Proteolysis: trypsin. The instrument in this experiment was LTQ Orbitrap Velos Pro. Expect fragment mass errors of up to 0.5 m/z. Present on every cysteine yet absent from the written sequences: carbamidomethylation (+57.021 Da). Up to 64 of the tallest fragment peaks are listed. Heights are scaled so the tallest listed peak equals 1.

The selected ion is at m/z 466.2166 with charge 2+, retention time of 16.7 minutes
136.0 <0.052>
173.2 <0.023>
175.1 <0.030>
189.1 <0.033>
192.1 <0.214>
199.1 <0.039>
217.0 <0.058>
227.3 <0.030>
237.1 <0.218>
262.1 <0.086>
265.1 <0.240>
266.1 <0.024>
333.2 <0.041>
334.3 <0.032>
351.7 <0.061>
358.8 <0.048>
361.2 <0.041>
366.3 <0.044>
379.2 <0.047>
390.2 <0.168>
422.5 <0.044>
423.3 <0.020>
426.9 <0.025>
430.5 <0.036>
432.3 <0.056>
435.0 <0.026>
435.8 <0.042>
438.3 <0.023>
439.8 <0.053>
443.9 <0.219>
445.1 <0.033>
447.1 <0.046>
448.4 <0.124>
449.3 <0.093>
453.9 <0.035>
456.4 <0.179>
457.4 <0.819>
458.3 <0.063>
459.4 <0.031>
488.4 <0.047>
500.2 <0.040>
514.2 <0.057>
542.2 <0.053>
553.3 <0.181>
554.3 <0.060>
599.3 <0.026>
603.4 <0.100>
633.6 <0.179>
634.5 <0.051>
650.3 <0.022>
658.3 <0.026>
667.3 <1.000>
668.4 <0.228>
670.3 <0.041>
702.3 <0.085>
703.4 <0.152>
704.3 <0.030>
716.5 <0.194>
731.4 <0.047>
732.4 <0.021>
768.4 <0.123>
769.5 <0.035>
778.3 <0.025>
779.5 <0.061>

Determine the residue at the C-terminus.
The residue is arginine (R).

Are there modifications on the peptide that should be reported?
None.

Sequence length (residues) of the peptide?
7 amino acid residues.

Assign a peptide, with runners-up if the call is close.
1. YTNYQSR (confidence 0.99)

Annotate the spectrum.
175.1: y1+
237.1: a2+
262.1: y2+
265.1: b2+
361.2: b3-H2O+
379.2: b3+
390.2: y3+
457.4: p-H2O++
514.2: a4+
542.2: b4+
553.3: y4+
554.3: y4+ 13C
650.3: y5-NH3+
667.3: y5+
668.4: y5+ 13C
670.3: b5+
768.4: y6+
769.5: y6+ 13C

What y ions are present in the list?
y1, y2, y3, y4, y5 and y6.

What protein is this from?
F420H(2)-dependent quinone reductase Rv1261c (Rv1261c, P9WP13), residues 130 to 136.